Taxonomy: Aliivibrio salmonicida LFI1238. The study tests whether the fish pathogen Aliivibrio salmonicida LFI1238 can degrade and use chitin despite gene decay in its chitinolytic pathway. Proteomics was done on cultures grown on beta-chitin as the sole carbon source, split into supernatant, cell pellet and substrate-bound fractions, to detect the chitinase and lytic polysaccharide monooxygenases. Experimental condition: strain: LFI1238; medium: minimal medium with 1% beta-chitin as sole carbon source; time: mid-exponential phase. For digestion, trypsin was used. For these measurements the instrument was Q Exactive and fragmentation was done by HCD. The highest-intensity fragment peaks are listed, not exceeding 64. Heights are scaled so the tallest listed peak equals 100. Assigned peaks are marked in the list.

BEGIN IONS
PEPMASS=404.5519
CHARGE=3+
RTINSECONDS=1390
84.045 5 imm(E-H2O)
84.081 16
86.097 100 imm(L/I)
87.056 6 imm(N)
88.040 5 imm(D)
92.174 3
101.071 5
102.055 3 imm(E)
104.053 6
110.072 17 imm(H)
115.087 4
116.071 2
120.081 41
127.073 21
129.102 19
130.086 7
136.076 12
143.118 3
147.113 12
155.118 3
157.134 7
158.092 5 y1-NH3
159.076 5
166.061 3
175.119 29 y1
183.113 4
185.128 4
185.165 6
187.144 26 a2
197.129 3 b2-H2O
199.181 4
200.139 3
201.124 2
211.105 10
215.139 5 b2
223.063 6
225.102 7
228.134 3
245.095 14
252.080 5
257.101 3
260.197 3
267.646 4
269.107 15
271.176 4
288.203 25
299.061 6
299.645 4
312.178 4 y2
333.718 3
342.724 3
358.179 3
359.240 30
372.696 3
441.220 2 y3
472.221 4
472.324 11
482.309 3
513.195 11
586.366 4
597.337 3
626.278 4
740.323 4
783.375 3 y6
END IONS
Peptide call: TLTLNDIEHR - very high, 98%
Error: +2.7 ppm | Neutral mass: 1210.634 Da | Order not shown by the fragments: T1-L2, T3-L4, N5-I7